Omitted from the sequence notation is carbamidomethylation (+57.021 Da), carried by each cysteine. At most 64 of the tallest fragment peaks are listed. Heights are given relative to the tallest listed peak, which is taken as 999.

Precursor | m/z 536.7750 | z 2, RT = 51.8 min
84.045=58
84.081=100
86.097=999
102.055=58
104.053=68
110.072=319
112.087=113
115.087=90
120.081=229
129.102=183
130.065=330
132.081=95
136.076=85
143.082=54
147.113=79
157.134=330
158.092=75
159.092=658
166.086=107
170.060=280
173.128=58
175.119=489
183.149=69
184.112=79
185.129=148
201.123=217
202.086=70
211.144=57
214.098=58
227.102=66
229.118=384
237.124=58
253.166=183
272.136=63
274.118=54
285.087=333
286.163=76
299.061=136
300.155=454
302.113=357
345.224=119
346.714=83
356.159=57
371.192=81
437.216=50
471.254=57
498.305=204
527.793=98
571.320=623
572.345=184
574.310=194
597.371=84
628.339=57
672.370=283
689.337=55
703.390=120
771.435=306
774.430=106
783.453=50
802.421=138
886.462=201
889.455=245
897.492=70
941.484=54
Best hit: WDVTPEIGR
Match confidence: 0.99
Mods: none | Molecular formula: C48H73N13O15 | Bonds covered: 6 of 8 | Source protein: Uncharacterized protein (MXAN_0762, Q1DE95)
Matched peaks:
84.045=58 = E-H2O immonium
84.081=100 = unknown
86.097=999 = L/I immonium
102.055=58 = E immonium
104.053=68 = unknown
110.072=319 = unknown
112.087=113 = R-NH3 immonium
115.087=90 = unknown
120.081=229 = unknown
129.102=183 = unknown
130.065=330 = unknown
132.081=95 = unknown
136.076=85 = unknown
143.082=54 = unknown
147.113=79 = unknown
157.134=330 = unknown
158.092=75 = y1-NH3
159.092=658 = W immonium
166.086=107 = unknown
170.060=280 = unknown
173.128=58 = unknown
175.119=489 = y1
183.149=69 = unknown
184.112=79 = unknown
185.129=148 = unknown
201.123=217 = unknown
202.086=70 = unknown
211.144=57 = unknown
214.098=58 = unknown
227.102=66 = unknown
229.118=384 = unknown
237.124=58 = unknown
253.166=183 = unknown
272.136=63 = unknown
274.118=54 = a2
285.087=333 = unknown
286.163=76 = y5(2+)
299.061=136 = unknown
300.155=454 = internal EIG
302.113=357 = b2
345.224=119 = y3
346.714=83 = unknown
356.159=57 = unknown
371.192=81 = unknown
437.216=50 = unknown
471.254=57 = unknown
498.305=204 = unknown
527.793=98 = unknown
571.320=623 = y5
572.345=184 = unknown
574.310=194 = unknown
597.371=84 = unknown
628.339=57 = unknown
672.370=283 = y6
689.337=55 = unknown
703.390=120 = unknown
771.435=306 = y7
774.430=106 = unknown
783.453=50 = unknown
802.421=138 = unknown
886.462=201 = y8
889.455=245 = unknown
897.492=70 = unknown
941.484=54 = unknown

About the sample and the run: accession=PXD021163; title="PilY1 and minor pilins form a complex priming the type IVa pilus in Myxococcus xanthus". Sample organism: Myxococcus xanthus DK 1622. Experimental condition: strain: DK1622 derivative. Proteolytic enzyme: trypsin. The measurements were made on Q Exactive.